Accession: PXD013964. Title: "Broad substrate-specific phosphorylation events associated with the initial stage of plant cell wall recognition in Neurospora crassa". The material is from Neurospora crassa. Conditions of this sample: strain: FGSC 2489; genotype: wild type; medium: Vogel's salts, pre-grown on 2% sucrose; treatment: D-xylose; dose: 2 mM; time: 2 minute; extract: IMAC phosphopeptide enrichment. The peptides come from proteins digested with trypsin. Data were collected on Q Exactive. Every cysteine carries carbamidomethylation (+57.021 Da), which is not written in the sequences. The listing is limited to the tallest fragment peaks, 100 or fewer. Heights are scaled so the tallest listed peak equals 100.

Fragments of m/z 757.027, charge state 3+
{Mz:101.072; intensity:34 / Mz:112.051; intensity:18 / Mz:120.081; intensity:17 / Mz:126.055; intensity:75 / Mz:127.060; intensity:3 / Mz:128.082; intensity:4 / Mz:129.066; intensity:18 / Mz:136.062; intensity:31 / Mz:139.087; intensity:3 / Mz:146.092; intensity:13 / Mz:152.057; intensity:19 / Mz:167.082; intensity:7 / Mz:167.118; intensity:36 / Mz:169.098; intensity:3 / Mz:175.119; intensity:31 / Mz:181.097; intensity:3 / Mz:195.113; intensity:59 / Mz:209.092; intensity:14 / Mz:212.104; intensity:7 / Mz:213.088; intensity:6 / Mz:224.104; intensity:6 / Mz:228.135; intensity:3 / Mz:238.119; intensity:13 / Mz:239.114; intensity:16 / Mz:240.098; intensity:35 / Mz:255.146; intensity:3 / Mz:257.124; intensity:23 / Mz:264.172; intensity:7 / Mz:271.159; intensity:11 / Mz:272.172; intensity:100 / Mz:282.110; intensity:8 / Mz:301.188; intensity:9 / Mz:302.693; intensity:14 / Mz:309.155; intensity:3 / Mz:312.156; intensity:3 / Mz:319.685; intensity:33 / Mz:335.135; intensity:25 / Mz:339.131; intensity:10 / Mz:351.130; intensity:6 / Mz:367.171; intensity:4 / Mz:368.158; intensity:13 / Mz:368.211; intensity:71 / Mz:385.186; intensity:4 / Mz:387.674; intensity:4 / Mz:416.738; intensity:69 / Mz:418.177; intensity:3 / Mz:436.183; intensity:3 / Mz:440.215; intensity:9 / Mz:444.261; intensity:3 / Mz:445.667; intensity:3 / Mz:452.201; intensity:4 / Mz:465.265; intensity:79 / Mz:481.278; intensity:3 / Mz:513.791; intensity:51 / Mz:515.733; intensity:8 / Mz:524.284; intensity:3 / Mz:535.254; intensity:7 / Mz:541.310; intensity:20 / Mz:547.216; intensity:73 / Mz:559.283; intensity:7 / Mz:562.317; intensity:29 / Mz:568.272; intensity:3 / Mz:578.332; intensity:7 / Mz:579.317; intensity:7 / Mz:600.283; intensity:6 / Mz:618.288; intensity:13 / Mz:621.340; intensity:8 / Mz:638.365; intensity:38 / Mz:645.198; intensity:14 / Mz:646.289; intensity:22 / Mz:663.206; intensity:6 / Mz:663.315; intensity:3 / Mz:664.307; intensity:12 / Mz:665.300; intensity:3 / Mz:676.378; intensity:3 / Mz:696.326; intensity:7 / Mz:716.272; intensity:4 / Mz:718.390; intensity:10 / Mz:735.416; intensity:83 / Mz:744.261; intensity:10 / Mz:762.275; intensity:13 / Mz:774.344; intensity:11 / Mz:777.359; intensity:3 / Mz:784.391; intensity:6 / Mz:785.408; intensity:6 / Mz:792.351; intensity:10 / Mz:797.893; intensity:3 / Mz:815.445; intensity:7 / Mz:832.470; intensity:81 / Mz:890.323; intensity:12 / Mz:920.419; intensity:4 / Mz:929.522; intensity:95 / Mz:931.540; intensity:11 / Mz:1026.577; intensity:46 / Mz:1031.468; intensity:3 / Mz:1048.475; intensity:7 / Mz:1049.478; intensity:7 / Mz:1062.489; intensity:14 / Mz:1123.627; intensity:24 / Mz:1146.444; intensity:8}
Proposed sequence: EPGS(ph)PDVQQQPPPPPPPPTAR [confident, 99%]
Modified residues: phosphorylation on S4 | Chemical formula: C97H150N27O34P | Calculated monoisotopic mass: 2268.0576 Da | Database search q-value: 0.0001 | Source protein: Uncharacterized protein (NCU00420, U9WH02) | Position in protein: 100-120 | Stretches of unproven order: E1-D6, P18-A20
Fragment matches:
101.07: Q immonium
167.12: int. PP-CO
175.12: y1
195.11: int. PP
209.09: b2-H2O
213.09: int. PD
228.14: int. VQ
257.12: int. QQ
271.16: y5++
312.16: int. PDV
319.69: y6++
368.21: y7++
385.19: int. QQQ
416.74: y8++
440.22: int. PDVQ
444.26: y4
465.27: y9++
513.79: y10++
524.28: y5-NH3
541.31: y5
562.32: y11++
568.27: int. PDVQQ
621.34: y6-NH3
638.37: y6
645.20: b6-H2O
663.21: b6
718.39: y7-NH3
735.42: y7
744.26: b7-H2O
762.28: b7
792.35: b8-H3PO4
815.45: y8-NH3
832.47: y8
890.32: b8
920.42: b9-H3PO4
929.52: y9
1026.58: y10
1048.48: b10-H3PO4
1049.48: b10-H3PO4 13C
1123.63: y11
1146.44: b10